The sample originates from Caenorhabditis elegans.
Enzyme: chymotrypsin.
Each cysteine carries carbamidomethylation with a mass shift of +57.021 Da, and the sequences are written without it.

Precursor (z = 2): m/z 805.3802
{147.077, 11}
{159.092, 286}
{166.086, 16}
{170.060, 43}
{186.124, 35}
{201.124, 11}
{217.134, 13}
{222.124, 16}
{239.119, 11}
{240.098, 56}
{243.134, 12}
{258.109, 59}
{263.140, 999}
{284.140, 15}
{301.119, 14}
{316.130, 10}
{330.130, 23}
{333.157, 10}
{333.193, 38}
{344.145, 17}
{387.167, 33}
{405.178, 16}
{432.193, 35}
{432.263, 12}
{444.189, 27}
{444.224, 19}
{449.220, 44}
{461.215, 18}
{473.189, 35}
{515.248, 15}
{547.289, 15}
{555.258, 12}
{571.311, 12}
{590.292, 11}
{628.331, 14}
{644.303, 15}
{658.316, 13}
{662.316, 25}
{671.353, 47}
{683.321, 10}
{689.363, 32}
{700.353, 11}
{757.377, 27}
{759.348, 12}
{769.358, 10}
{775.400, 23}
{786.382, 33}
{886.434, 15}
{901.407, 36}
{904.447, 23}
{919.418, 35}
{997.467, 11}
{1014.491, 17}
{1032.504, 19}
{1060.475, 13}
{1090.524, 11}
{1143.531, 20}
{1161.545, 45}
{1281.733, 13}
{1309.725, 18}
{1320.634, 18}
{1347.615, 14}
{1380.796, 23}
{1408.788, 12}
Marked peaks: y1+ +F (166.086), y2+ +P (263.140), y3+ +W (449.220), b2+ +EQ (258.109), b3+ +F (405.178), b5+ +GK (590.292), b6+ +V (689.363), b8+ +DD (919.418), b9+ +I (1032.504), b10+ +E (1161.545), b11+ +W (1347.615), b2-H2O+ (240.098), b3-H2O+ (387.167), b4-H2O+ (444.189), b6-H2O+ (671.353), b7-H2O+ (786.382), b8-H2O+ (901.407), b9-H2O+ (1014.491), b10-H2O+ (1143.531), int(GK) (186.124), int(IE) (243.134), int(WP) (284.140), int(EW) (316.130), int(VDD) (330.130), int(QFG) (333.157), int(FGK) (333.193), int(DDI) (344.145), int(FGKV) (432.263), int(DDIE) (473.189), immonium W (159.092)
Sequences that fit:
1. EQFGKVDDIEWPF | 0.99
Mods: none
Calculated monoisotopic mass: 1608.7460 Da
Protein match: RRM domain-containing protein (sqd-1, Q4W5P0)
Residues: 131-143
Measured neutral mass: 1608.746 Da
Order taken from the database: E1-Q2, G4-K5